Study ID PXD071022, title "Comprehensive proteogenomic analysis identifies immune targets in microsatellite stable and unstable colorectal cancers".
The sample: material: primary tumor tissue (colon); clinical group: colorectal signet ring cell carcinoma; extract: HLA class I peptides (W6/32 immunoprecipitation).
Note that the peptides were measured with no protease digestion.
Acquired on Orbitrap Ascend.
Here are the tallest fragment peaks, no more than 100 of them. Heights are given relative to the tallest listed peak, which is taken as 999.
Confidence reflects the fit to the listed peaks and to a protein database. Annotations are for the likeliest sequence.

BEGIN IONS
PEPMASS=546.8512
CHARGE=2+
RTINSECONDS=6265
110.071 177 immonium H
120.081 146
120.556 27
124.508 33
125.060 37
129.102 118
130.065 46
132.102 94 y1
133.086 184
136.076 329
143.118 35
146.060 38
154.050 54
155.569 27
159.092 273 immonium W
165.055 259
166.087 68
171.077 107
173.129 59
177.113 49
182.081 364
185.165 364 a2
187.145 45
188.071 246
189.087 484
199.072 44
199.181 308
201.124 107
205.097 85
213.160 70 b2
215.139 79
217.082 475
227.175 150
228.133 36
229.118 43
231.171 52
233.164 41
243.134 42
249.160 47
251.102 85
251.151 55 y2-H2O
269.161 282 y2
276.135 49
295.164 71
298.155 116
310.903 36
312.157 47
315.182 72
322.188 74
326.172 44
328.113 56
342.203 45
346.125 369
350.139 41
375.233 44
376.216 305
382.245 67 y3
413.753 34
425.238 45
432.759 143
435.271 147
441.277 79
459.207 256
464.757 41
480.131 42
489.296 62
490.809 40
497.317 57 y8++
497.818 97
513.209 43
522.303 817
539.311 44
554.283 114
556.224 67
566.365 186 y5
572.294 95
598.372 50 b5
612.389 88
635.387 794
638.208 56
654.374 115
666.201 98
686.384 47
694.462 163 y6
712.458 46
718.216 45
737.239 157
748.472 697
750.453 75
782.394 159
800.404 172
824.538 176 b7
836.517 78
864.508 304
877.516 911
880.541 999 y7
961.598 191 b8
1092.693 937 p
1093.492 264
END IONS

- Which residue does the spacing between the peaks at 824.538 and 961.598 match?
  The match is histidine (H): gap 137.060, residue mass 137.059.

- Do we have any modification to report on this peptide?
  Modifications to report: none.

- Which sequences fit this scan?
  1. VIWKALIHL, probability 99%
Likely co-fragmented peptide: SEELLSLRF [z=2] - y1 166.087, b2 217.082, y2 322.188, b3 346.125, y3 435.271, b4 459.207, y4 522.303, b5 572.294, y5 635.387, y6 748.472, y7 877.516